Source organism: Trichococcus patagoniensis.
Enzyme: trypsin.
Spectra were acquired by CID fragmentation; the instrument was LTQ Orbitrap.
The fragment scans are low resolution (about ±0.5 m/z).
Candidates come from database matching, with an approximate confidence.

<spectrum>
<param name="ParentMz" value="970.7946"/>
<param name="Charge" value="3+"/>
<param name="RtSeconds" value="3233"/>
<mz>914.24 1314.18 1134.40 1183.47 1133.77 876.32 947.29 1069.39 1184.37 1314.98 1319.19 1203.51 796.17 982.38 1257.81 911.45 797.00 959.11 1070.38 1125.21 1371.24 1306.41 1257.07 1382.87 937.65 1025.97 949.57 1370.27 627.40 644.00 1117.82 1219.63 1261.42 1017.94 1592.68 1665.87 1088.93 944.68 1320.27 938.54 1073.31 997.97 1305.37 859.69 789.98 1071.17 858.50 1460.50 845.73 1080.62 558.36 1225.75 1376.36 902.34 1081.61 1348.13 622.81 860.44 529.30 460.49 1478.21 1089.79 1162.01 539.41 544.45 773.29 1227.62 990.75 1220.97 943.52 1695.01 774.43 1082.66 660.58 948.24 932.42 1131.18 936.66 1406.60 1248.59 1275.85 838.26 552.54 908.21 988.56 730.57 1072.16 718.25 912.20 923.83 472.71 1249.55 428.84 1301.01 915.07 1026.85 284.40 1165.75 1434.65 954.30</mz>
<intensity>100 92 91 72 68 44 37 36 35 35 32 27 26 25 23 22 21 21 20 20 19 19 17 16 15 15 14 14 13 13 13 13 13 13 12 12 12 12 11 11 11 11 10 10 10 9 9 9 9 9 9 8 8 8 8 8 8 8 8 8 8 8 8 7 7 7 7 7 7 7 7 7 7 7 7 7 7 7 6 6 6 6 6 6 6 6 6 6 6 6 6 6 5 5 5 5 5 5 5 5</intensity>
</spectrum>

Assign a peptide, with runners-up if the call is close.
VAINM(ox)VESSAAMVNEEDMLGALMFGHK
Confidence: very high
Also possible: none

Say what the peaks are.
* 627.40 = b6-NH3
* 660.58 = b13++
* 773.29 = b7
* 796.17 = y14++
* 876.32 = y24+++
* 911.45 = y16++
* 914.24 = y25+++
* 947.29 = y17++ or b9
* 982.38 = y18++
* 1025.97 = y19++ or b19++
* 1069.39 = y20++
* 1125.21 = y21-H2O++
* 1134.40 = y21++
* 1183.47 = y22++
* 1203.51 = b12-NH3 or b23-H2O++
* 1219.63 = y11
* 1257.07 = y23++
* 1305.37 = b25-H2O++ or y24-H2O++
* 1314.18 = y24++ or b25++
* 1382.87 = b26++